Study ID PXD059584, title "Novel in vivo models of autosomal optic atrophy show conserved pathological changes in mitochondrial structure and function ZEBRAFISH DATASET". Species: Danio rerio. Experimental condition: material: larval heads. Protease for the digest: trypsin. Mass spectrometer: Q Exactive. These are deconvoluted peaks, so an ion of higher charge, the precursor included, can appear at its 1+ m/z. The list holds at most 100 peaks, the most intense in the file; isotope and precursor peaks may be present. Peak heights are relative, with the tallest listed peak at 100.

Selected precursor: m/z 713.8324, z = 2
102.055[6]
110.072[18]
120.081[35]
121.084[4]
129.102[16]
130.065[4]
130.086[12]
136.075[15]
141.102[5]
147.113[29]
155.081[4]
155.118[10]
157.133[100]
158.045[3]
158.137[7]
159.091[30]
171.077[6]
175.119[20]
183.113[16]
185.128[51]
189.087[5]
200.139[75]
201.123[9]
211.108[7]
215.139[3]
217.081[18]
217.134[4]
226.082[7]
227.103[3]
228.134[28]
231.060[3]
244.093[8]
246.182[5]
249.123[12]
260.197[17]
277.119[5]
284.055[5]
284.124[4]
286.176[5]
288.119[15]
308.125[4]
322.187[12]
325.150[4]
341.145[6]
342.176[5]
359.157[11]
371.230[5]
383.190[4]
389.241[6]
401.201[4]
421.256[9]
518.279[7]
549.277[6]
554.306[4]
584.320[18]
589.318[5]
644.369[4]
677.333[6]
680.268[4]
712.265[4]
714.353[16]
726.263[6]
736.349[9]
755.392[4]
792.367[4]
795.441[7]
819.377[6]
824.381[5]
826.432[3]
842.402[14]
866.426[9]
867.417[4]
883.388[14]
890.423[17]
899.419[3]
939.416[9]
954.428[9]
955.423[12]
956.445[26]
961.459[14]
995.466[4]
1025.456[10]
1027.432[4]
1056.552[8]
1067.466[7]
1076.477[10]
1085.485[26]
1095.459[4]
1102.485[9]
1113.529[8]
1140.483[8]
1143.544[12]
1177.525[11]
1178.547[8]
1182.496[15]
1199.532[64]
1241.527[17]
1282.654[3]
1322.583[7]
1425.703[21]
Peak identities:
175.119 → y1
322.187 → y2
421.256 → y3
584.320 → y4
842.402 → y6
956.445 → y7
1085.485 → y8
1199.532 → y9
228.134 → b2
342.176 → b3
939.416 → y7-NH3
1182.496 → y9-NH3
211.108 → b2-NH3
325.150 → b3-NH3
200.139 → a2
102.055 → Imm-E
120.081 → Imm-F
136.075 → Imm-Y
121.084 → Imm-F 13C
Best match: NLNENEEYVFR (99%)
PTMs: none
Precursor mass error: -1.5 ppm
Share of listed intensity explained: 33%
Backbone bonds with an ion: 8 of 10
Taxon: Danio rerio
Measured neutral mass: 1425.650 Da
Order taken from the database: N1-L2